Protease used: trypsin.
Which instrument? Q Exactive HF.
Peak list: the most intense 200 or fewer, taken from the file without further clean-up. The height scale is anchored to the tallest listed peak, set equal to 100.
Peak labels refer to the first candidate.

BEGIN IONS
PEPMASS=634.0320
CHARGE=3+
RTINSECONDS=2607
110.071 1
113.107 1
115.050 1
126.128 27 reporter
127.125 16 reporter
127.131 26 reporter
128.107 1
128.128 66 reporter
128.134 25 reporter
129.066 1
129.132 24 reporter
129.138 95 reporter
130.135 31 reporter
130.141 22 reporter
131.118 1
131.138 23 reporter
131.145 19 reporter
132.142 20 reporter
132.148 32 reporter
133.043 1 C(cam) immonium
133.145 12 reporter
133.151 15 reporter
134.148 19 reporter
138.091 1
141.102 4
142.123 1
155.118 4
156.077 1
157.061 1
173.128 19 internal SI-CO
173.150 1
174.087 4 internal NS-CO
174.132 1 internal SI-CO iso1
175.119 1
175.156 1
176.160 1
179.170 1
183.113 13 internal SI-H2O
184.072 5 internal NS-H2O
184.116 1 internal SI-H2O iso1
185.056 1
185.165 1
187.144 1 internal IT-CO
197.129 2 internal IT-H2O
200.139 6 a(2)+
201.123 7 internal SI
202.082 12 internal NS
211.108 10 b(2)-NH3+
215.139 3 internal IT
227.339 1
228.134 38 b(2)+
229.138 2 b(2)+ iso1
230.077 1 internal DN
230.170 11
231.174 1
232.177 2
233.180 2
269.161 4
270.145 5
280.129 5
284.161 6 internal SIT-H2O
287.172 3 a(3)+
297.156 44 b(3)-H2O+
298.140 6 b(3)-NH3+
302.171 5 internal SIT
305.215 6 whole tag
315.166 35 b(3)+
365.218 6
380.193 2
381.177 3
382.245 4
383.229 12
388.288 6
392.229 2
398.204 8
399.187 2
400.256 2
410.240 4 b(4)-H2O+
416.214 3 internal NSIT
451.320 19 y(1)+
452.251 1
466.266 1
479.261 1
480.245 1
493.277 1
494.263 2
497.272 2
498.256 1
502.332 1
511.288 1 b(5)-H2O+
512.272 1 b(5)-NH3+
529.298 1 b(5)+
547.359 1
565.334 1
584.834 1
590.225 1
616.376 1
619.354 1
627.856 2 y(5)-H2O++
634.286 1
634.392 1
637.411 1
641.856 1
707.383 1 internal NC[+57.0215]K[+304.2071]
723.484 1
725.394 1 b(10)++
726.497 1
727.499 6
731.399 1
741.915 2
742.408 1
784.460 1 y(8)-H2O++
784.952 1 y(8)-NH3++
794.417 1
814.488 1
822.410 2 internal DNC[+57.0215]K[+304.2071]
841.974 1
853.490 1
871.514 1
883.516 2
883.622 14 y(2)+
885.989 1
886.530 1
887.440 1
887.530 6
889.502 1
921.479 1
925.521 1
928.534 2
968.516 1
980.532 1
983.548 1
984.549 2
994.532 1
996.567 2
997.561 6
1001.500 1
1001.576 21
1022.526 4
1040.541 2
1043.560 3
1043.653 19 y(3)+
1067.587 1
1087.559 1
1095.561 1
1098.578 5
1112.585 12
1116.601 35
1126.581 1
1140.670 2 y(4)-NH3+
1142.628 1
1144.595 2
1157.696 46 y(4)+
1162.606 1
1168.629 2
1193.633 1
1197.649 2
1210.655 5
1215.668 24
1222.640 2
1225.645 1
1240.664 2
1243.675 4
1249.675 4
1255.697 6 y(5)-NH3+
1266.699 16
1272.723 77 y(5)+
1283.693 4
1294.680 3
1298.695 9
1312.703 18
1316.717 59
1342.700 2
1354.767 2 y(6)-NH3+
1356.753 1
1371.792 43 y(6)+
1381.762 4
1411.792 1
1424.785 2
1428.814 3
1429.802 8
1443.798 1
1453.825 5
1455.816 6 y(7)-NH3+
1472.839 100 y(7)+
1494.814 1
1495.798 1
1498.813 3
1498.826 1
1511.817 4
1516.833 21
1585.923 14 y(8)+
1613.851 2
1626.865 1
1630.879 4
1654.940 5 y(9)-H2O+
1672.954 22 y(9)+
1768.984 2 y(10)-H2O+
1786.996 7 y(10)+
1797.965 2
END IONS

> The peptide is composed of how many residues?
Length: 11 residues.

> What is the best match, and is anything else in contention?
INSITVDNC[+57.0215]K[+304.2071]K[+304.2071] [very strong, 99%]

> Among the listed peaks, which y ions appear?
y1, y2, y3, y4, y5, y6, y7, y8, y9 and y10.

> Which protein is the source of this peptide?
Adenylyl cyclase-associated protein 1 (Cap1, Q08163), residues 366 to 376.

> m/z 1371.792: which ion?
At m/z 1371.792 the ion is y(6)+, which denotes the last 6 residues (VDNCKK), charge 1+.

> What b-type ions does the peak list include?
b2, b3, b5 and b10.